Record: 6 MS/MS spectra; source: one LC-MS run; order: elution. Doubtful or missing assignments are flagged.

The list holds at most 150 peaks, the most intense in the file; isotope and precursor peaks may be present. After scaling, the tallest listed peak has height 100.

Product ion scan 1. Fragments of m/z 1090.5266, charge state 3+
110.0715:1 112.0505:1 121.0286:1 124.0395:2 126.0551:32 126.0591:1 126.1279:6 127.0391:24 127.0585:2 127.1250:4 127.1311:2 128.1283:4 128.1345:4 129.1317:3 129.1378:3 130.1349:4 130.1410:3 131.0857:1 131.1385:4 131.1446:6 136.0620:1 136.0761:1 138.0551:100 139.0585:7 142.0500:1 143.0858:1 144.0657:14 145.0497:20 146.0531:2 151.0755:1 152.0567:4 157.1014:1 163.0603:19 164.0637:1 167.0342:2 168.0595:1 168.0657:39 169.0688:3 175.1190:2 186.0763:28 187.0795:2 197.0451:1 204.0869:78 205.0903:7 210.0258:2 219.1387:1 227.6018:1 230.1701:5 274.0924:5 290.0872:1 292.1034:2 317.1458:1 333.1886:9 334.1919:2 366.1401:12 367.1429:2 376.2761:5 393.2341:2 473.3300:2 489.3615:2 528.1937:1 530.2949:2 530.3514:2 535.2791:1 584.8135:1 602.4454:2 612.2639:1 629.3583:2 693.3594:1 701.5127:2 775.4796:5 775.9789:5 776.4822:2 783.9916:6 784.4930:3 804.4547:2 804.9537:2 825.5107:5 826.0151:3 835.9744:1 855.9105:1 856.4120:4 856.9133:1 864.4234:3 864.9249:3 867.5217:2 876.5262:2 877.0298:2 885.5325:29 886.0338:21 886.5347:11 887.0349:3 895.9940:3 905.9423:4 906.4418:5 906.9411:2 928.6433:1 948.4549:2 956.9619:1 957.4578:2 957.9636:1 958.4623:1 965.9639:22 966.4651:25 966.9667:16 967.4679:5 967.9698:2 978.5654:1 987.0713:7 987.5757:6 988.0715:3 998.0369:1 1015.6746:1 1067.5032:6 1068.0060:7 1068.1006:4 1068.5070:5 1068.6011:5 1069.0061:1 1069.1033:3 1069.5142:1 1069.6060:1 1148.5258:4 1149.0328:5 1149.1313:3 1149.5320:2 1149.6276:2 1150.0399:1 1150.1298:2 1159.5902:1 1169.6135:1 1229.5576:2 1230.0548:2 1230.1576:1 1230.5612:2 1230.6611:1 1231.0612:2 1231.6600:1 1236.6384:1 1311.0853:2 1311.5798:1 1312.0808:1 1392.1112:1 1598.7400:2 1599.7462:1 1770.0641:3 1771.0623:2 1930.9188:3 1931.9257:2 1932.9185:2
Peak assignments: {"376.2761": "y1", "489.3615": "y2", "602.4454": "y3", "701.5127": "y4", "928.6433": "y7", "1015.6746": "y8", "535.2791": "b3-NH3", "138.0551": "HexNAc fragment", "144.0657": "HexNAc fragment", "168.0657": "HexNAc-2H2O", "186.0763": "HexNAc-H2O", "204.0869": "HexNAc", "366.1401": "HexHexNAc", "528.1937": "Hex2HexNAc", "783.9916": "Y0++", "885.5325": "Y1++", "987.0713": "Y2++", "1068.1006": "Y3++", "1149.1313": "Y4++", "1230.1576": "Y5++", "1770.0641": "Y1", "230.1701": "cleaved tag", "126.1279": "reporter ion", "127.1250": "reporter ion", "127.1311": "reporter ion", "128.1283": "reporter ion", "128.1345": "reporter ion", "129.1317": "reporter ion", "129.1378": "reporter ion", "130.1349": "reporter ion", "130.1410": "reporter ion", "131.1385": "reporter ion", "131.1446": "reporter ion", "139.0585": "HexNAc fragment M+1", "169.0688": "HexNAc-2H2O M+1", "187.0795": "HexNAc-H2O M+1", "205.0903": "HexNAc M+1", "367.1429": "HexHexNAc M+1", "784.4930": "Y0++ M+1", "886.0338": "Y1++ M+1", "886.5347": "Y1++ M+2", "887.0349": "Y1++ M+3", "987.5757": "Y2++ M+1", "988.0715": "Y2++ M+2", "1068.6011": "Y3++ M+1", "1069.1033": "Y3++ M+2", "1069.6060": "Y3++ M+3", "1149.6276": "Y4++ M+1", "1150.1298": "Y4++ M+2", "1230.6611": "Y5++ M+1", "1771.0623": "Y1 M+1"}
Top hit: (tmt)-ANHSGAVVLLK(tmt), glycosylated (about 1703 Da of glycan, composition uncertain)
Chance of being right: 90%
Neutral mass: 3268.558 Da

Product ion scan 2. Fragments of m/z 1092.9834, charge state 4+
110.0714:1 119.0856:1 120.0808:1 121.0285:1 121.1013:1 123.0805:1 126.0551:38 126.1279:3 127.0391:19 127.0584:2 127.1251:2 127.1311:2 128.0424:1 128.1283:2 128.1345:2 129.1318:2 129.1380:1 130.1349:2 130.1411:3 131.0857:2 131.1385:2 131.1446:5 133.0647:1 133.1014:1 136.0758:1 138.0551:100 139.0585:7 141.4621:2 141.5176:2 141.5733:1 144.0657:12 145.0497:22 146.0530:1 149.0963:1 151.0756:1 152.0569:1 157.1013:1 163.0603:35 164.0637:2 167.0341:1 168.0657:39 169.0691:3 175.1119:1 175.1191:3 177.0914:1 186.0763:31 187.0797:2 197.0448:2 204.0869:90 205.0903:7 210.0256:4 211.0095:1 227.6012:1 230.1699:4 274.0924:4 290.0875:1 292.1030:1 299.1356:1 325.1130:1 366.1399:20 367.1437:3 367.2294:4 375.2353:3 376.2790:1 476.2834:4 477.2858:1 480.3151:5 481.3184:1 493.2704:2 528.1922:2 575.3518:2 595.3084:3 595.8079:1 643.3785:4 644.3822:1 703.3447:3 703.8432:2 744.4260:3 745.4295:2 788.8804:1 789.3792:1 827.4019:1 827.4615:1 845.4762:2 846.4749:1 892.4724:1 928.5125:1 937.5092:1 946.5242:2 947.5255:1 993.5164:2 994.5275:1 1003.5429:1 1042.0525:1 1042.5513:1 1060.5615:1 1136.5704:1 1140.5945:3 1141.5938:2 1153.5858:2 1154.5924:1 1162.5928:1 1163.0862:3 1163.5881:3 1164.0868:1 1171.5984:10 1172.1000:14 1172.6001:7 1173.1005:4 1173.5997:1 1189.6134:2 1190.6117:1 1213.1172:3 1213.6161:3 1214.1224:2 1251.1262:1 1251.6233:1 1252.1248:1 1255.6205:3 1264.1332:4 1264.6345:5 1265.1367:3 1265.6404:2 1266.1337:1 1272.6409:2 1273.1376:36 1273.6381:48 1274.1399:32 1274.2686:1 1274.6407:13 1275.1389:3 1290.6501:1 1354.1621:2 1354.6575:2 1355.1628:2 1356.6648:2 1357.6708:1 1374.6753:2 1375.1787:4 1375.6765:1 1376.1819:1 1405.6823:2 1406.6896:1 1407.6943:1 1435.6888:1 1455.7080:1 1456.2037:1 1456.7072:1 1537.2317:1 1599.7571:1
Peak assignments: {"175.1191": "y1", "375.2353": "y3", "476.2834": "y4", "575.3518": "y5", "1153.5858": "y10", "367.2294": "b1", "480.3151": "b2", "643.3785": "b3", "744.4260": "b4", "845.4762": "b5", "946.5242": "b6", "1060.5615": "b8", "1189.6134": "b9", "595.3084": "b9++", "1405.6823": "b11", "703.3447": "b11++", "493.2704": "b7-H2O++", "1042.5513": "b8-H2O", "1171.5984": "b9-H2O", "1272.6409": "b10-H2O", "138.0551": "HexNAc fragment", "144.0657": "HexNAc fragment", "168.0657": "HexNAc-2H2O", "186.0763": "HexNAc-H2O", "204.0869": "HexNAc", "366.1399": "HexHexNAc", "528.1922": "Hex2HexNAc", "1273.1376": "Y1++", "1374.6753": "Y2++", "110.0714": "immonium H", "120.0808": "immonium F", "230.1699": "cleaved tag", "126.1279": "reporter ion", "127.1251": "reporter ion", "127.1311": "reporter ion", "128.1283": "reporter ion", "128.1345": "reporter ion", "129.1318": "reporter ion", "129.1380": "reporter ion", "130.1349": "reporter ion", "130.1411": "reporter ion", "131.1385": "reporter ion", "131.1446": "reporter ion", "139.0585": "HexNAc fragment M+1", "169.0691": "HexNAc-2H2O M+1", "187.0797": "HexNAc-H2O M+1", "205.0903": "HexNAc M+1", "367.1437": "HexHexNAc M+1", "477.2858": "y4 M+1", "481.3184": "b2 M+1", "595.8079": "b9++ M+1", "644.3822": "b3 M+1", "703.8432": "b11++ M+1", "745.4295": "b4 M+1", "846.4749": "b5 M+1", "947.5255": "b6 M+1", "1154.5924": "y10 M+1", "1172.6001": "b9-H2O M+1", "1173.5997": "b9-H2O M+2", "1190.6117": "b9 M+1", "1273.6381": "Y1++ M+1", "1274.1399": "Y1++ M+2", "1274.6407": "Y1++ M+3", "1375.1787": "Y2++ M+1", "1375.6765": "Y2++ M+2", "1376.1819": "Y2++ M+3", "1406.6896": "b11 M+1", "1407.6943": "b11 M+2"}
Top hit: (tmt)-HLYTTTGGETDFTNVTSLR with an N-glycan of about 2027 Da, composition not settled
Chance of being right: 90%
Neutral mass: 4367.904 Da

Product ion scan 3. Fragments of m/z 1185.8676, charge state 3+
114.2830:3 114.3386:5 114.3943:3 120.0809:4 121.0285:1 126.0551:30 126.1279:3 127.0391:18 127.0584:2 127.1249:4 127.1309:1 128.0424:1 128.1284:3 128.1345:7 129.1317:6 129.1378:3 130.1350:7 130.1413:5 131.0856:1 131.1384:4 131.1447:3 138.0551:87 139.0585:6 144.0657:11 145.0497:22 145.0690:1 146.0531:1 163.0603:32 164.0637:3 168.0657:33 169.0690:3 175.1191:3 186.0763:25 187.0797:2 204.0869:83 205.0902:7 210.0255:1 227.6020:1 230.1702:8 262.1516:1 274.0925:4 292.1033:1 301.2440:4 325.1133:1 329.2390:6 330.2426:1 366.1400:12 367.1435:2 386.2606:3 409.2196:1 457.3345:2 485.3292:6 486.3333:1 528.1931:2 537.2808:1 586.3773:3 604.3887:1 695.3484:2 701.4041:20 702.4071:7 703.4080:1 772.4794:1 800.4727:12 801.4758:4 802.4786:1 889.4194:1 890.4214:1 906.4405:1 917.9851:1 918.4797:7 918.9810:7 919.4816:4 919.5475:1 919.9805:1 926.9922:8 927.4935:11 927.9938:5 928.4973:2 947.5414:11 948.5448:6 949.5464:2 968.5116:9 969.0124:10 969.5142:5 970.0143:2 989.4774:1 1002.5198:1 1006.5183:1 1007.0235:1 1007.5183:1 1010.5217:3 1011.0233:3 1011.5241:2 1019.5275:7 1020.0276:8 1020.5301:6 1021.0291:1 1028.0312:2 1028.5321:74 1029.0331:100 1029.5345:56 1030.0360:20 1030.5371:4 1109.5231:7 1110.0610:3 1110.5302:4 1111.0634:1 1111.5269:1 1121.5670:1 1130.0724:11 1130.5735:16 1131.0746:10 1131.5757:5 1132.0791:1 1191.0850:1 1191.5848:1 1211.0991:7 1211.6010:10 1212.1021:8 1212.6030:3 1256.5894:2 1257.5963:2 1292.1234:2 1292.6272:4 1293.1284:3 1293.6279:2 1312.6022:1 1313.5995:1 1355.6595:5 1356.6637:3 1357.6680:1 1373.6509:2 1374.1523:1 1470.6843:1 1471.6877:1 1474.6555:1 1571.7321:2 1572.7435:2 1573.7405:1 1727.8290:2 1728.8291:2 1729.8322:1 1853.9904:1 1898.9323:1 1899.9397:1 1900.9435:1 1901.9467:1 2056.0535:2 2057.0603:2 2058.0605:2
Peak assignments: {"175.1191": "y1", "262.1516": "y2", "409.2196": "y3", "537.2808": "y4", "695.3484": "y6", "906.4405": "y8", "329.2390": "b1", "386.2606": "b2", "485.3292": "b3", "586.3773": "b4", "701.4041": "b5", "800.4727": "b6", "947.5414": "b7", "889.4194": "y8-NH3", "301.2440": "a1", "457.3345": "a3", "772.4794": "a6", "919.5475": "a7", "138.0551": "HexNAc fragment", "144.0657": "HexNAc fragment", "168.0657": "HexNAc-2H2O", "186.0763": "HexNAc-H2O", "204.0869": "HexNAc", "366.1400": "HexHexNAc", "528.1931": "Hex2HexNAc", "926.9922": "Y0++", "1028.5321": "Y1++", "1130.0724": "Y2++", "1211.0991": "Y3++", "1292.1234": "Y4++", "2056.0535": "Y1", "120.0809": "immonium F", "230.1702": "cleaved tag", "126.1279": "reporter ion", "127.1249": "reporter ion", "127.1309": "reporter ion", "128.1284": "reporter ion", "128.1345": "reporter ion", "129.1317": "reporter ion", "129.1378": "reporter ion", "130.1350": "reporter ion", "130.1413": "reporter ion", "131.1384": "reporter ion", "131.1447": "reporter ion", "139.0585": "HexNAc fragment M+1", "145.0690": "HexNAc fragment M+1", "169.0690": "HexNAc-2H2O M+1", "187.0797": "HexNAc-H2O M+1", "205.0902": "HexNAc M+1", "330.2426": "b1 M+1", "367.1435": "HexHexNAc M+1", "486.3333": "b3 M+1", "702.4071": "b5 M+1", "703.4080": "b5 M+2", "801.4758": "b6 M+1", "802.4786": "b6 M+2", "890.4214": "y8-NH3 M+1", "927.4935": "Y0++ M+1", "927.9938": "Y0++ M+2", "928.4973": "Y0++ M+3", "948.5448": "b7 M+1", "949.5464": "b7 M+2", "1029.0331": "Y1++ M+1", "1029.5345": "Y1++ M+2", "1030.0360": "Y1++ M+3", "1130.5735": "Y2++ M+1", "1131.0746": "Y2++ M+2", "1131.5757": "Y2++ M+3", "1211.6010": "Y3++ M+1", "1212.1021": "Y3++ M+2", "1212.6030": "Y3++ M+3", "1292.6272": "Y4++ M+1", "1293.1284": "Y4++ M+2", "1293.6279": "Y4++ M+3", "2057.0603": "Y1 M+1", "2058.0605": "Y1 M+2"}
Top hit: (tmt)-VGVTDVFPNGTQFSR carrying about 1703 Da of N-glycan of unsettled composition
Chance of being right: 90%
Neutral mass: 3554.581 Da

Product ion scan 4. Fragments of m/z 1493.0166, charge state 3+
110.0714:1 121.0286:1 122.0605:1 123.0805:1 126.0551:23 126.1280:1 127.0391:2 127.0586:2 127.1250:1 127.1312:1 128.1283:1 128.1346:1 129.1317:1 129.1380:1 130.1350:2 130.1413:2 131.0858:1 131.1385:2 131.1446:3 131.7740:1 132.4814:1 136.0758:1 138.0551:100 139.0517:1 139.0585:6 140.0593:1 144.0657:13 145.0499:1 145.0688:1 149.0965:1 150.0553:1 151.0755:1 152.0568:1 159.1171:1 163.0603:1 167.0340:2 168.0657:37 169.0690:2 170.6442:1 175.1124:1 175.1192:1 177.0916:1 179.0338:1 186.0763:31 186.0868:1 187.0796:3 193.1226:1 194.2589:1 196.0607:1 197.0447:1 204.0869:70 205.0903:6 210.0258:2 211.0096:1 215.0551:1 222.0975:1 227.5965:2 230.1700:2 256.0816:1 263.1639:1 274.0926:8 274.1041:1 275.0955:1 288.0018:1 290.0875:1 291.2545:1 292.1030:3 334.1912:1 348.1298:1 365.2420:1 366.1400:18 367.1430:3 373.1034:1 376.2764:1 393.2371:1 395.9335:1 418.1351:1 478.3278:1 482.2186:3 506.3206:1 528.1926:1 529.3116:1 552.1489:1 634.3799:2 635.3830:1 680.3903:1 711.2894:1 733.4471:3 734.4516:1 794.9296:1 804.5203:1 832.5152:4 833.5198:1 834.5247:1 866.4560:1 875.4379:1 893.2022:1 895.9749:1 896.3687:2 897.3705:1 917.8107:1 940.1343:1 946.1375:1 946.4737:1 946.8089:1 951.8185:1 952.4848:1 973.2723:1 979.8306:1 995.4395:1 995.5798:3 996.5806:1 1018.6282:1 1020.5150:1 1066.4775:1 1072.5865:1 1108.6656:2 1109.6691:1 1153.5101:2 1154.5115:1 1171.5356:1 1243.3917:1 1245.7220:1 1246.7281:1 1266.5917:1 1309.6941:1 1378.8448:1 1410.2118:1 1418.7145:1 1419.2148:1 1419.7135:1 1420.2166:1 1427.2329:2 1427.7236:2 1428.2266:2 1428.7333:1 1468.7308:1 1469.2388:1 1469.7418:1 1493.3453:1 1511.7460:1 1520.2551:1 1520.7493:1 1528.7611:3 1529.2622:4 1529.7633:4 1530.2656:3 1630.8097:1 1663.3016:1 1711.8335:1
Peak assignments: {"175.1192": "y1", "482.2186": "y3", "896.3687": "y7", "1066.4775": "y9", "1153.5101": "y10", "393.2371": "b1", "634.3799": "b3", "733.4471": "b4", "832.5152": "b5", "995.5798": "b6", "1108.6656": "b7", "804.5203": "a5", "138.0551": "HexNAc fragment", "144.0657": "HexNAc fragment", "168.0657": "HexNAc-2H2O", "186.0763": "HexNAc-H2O", "204.0869": "HexNAc", "366.1400": "HexHexNAc", "528.1926": "Hex2HexNAc", "1427.2329": "Y0++", "1528.7611": "Y1++", "186.0868": "internal GQ", "230.1700": "cleaved tag", "126.1280": "reporter ion", "127.1250": "reporter ion", "127.1312": "reporter ion", "128.1283": "reporter ion", "128.1346": "reporter ion", "129.1317": "reporter ion", "129.1380": "reporter ion", "130.1350": "reporter ion", "130.1413": "reporter ion", "131.1385": "reporter ion", "131.1446": "reporter ion", "139.0585": "HexNAc fragment M+1", "145.0688": "HexNAc fragment M+1", "169.0690": "HexNAc-2H2O M+1", "187.0796": "HexNAc-H2O M+1", "205.0903": "HexNAc M+1", "367.1430": "HexHexNAc M+1", "635.3830": "b3 M+1", "734.4516": "b4 M+1", "833.5198": "b5 M+1", "834.5247": "b5 M+2", "897.3705": "y7 M+1", "996.5806": "b6 M+1", "1109.6691": "b7 M+1", "1154.5115": "y10 M+1", "1427.7236": "Y0++ M+1", "1428.2266": "Y0++ M+2", "1428.7333": "Y0++ M+3", "1529.2622": "Y1++ M+1", "1529.7633": "Y1++ M+2", "1530.2656": "Y1++ M+3"}
Top hit: (tmt)-YIQVVYLHNNNISAVGQNDFC(cam)R plus an N-glycan near 1623 Da; its composition is open, taking the precursor as the M+1 isotope peak
Chance of being right: 90%
Neutral mass: 4476.028 Da

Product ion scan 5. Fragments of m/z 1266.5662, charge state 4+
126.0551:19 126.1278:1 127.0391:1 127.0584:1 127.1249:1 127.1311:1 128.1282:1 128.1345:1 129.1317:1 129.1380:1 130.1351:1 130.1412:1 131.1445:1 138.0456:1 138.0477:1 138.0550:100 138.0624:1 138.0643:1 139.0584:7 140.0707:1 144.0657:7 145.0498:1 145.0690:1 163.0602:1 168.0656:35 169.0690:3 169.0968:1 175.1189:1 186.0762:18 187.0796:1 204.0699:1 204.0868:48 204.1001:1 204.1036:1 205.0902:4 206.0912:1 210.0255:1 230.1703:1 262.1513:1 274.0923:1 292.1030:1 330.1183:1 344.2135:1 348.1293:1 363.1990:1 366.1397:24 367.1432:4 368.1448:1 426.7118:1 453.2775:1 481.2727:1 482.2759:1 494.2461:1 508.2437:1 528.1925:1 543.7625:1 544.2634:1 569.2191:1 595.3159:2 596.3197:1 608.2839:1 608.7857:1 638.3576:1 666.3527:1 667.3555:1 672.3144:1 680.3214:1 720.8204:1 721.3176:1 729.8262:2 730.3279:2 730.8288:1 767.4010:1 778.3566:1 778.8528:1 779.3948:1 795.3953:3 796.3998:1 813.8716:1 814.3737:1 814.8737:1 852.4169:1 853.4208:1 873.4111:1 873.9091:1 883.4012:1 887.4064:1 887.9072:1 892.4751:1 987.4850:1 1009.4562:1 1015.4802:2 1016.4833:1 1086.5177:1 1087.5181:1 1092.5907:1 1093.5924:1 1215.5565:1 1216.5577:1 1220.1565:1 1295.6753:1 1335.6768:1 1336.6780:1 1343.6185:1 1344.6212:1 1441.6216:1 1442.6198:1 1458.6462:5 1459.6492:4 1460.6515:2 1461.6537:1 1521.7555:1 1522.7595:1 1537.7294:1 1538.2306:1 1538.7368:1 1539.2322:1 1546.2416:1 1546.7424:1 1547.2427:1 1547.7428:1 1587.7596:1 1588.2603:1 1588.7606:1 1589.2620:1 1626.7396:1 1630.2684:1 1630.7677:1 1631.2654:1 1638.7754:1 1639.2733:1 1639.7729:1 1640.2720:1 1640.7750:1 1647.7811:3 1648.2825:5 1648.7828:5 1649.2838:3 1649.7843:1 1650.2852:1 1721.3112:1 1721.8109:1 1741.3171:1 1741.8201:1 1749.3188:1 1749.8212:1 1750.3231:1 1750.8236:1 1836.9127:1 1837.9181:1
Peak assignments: nothing assigned
Top hit: unassigned
Neutral mass: 5062.236 Da

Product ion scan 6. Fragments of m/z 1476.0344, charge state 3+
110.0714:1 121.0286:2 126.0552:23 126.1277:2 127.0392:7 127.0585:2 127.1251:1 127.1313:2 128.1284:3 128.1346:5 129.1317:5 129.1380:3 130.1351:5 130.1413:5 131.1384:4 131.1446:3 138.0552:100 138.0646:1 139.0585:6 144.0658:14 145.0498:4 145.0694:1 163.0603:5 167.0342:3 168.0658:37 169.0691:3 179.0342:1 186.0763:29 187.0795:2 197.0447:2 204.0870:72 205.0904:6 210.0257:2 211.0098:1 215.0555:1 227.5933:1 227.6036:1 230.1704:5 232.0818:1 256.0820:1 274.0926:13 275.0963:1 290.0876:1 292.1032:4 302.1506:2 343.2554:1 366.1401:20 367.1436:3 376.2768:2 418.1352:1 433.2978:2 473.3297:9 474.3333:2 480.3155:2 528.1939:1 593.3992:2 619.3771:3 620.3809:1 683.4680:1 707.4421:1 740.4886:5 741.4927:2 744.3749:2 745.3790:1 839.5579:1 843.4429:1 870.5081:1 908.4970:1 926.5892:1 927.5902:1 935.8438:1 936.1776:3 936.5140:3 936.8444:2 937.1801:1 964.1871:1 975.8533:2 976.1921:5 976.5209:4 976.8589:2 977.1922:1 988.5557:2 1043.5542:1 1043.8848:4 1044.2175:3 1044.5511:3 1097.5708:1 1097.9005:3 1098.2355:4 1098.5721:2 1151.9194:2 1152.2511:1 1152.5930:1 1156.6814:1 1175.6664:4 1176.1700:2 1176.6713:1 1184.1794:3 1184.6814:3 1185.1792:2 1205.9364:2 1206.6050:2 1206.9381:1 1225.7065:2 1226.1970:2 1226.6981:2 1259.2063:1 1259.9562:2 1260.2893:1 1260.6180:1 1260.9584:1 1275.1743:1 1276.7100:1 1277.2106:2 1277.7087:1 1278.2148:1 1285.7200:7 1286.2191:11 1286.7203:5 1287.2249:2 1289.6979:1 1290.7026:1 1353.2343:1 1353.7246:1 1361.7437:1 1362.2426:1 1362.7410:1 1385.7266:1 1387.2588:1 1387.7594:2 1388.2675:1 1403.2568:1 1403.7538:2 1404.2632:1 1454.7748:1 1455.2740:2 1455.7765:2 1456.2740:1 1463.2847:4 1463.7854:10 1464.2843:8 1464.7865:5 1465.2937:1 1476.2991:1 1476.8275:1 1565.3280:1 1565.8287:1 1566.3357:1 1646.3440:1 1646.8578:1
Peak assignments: nothing assigned
Top hit: no confident match
Neutral mass: 4425.081 Da

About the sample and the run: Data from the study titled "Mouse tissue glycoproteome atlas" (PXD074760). The biological material was derived from Mus musculus. Recorded for this sample: strain: C57BL/6N; material: small intestine; extract: glycopeptide enriched (ZIC-HILIC); sex: 5 male and 5 female mice plus pooled reference in one TMT set. Digestion protease: trypsin. Peptides were fragmented with HCD and the spectra were recorded on Orbitrap Exploris 240.